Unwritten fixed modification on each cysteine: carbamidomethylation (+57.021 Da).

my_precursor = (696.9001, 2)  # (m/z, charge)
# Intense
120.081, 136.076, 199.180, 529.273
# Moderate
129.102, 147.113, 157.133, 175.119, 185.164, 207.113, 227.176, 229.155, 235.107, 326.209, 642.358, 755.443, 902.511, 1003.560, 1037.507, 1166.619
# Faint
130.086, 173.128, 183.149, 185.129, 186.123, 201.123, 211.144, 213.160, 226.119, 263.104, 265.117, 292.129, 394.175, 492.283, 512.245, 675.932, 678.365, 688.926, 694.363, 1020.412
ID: ILYTFLLPGAER, 99%
Chemical formula: C67H105N15O17
Precursor error: +3.1 ppm
Residues the ladder does not order: P8-E11
Identified fragments: 175.119 y(1), 529.273 y(5), 642.358 y(6), 755.443 y(7), 902.511 y(8), 1003.560 y(9), 1166.619 y(10), 227.176 b(2), 512.245 y(5)-NH3, 199.180 a(2), 183.149 internal LP-CO, 211.144 internal LP, 226.119 internal PGA, 265.117 internal YT, 120.081 Imm-F, 136.076 Imm-Y

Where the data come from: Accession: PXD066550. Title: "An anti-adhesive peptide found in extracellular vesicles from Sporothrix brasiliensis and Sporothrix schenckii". Biological source: Sporothrix sp. Extracellular vesicles were isolated from two sporotrichosis agents, Sporothrix brasiliensis and Sporothrix schenckii, grown on solid medium, and their protein cargo was characterised by label-free proteomics to find shared and species-specific components. Three biological replicates per species were run, mostly in technical duplicate. Enzyme: trypsin. MS/MS on Orbitrap Exploris 480, fragmentation by HCD.